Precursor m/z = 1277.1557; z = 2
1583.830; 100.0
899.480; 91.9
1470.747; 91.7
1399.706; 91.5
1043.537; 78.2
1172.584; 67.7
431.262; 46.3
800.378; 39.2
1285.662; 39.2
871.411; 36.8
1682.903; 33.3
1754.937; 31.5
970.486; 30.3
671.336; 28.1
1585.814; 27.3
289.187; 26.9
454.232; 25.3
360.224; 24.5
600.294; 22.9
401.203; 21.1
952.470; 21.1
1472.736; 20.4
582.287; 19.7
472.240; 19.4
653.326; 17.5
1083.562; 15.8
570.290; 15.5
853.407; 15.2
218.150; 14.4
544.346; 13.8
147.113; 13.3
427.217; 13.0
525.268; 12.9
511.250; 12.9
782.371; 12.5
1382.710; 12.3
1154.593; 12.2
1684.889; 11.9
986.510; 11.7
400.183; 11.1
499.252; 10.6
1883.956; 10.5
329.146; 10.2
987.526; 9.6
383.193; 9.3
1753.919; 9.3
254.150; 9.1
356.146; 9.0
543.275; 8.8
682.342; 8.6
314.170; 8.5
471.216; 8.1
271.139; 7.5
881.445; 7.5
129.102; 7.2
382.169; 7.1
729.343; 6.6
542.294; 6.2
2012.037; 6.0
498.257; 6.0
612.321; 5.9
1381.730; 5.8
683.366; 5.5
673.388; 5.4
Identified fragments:
147.113: y1
218.150: y2
289.187: y3
360.224: y4
431.262: y5
544.346: y6
673.388: y7
899.480: y9
986.510: y10
1043.537: y11
1172.584: y12
1285.662: y13
1399.706: y14
1470.747: y15
1583.830: y16
1682.903: y17
1753.919: y18
401.203: b4
472.240: b5
543.275: b6
600.294: b7
671.336: b8
800.378: b9
871.411: b10
970.486: b11
1083.562: b12
1154.593: b13
1381.730: b15
129.102: y1-H2O
254.150: b3-H2O
383.193: b4-H2O
454.232: b5-H2O
525.268: b6-H2O
582.287: b7-H2O
653.326: b8-H2O
782.371: b9-H2O
853.407: b10-H2O
952.470: b11-H2O
271.139: internal-AAGA
314.170: internal-LEA
329.146: internal-EAAG
356.146: internal-PEE
Candidate peptides: {"ASLEAAGAEAVLANLEGSPEEIAAAAK": 0.99}
Modifications: none
Elemental formula: C109H181N29O41
Calculated mass: 2552.2970 Da
Error: -0.1 ppm
Cleavages seen: 22 of 26
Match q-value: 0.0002
Observed mass: 2552.297 Da
Residues whose order the peaks leave open: A1-E4, P19-E20

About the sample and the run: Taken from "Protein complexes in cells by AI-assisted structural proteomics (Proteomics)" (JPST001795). Source organism: Bacillus subtilis subsp. subtilis str. 168. Conditions of this sample: strain: 168. For digestion, trypsin was used. Source instrument: Q Exactive.